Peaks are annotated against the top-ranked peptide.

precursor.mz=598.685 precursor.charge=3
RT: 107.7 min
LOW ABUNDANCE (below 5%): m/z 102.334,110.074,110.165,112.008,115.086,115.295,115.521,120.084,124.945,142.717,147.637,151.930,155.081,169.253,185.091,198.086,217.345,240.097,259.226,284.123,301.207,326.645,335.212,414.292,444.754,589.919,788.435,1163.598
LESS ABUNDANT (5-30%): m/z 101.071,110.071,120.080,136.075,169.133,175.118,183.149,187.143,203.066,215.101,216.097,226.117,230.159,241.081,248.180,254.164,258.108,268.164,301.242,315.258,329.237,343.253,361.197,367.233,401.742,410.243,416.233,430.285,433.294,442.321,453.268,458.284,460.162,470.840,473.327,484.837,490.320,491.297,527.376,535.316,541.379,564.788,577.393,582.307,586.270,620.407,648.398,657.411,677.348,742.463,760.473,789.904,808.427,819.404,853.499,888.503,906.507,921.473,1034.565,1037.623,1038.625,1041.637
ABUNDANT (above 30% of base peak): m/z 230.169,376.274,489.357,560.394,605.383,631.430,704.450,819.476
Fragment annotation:
- immonium Q, 101.071
- immonium Y, 136.075
- internal SQ-H2O, 198.086
- internal DS, 203.066
- internal VD, 215.101
- internal SQ, 216.097
- whole tag, 230.169
- internal QE-H2O, 240.097
- internal QE, 258.108
- a1, 301.242
- b1, 329.237
- y1, 376.274
- b2, 442.321
- internal DSQE, 460.162
- y2, 489.357
- y3, 560.394
- a3, 577.393
- b3, 605.383
- y4, 631.430
- b4, 704.450
- y5-H2O, 742.463
- y5, 760.473
- b5, 819.476
- b6-H2O, 888.503
- b6, 906.507
- b7, 1034.565
- b8, 1163.598
Peptide: (tmt)-VLYVDSQEAALK(tmt) (0.99)
Modifications: a TMT 6/10/11-plex tag on the N-terminus and a TMT 6/10/11-plex tag on K12 | Calculated mass: 1793.0340 Da | Share of listed intensity explained: 57% | Precursor neutral mass: 1793.033 Da | Peptide ends: one end was not made by the enzyme

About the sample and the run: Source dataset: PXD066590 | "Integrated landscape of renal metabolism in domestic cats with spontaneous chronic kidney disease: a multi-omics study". Material from Felis catus was analysed. Recorded for this sample: material: kidney medulla. Proteins were subjected to digestion with trypsin. The experiment used Orbitrap Fusion Lumos as its mass spectrometer.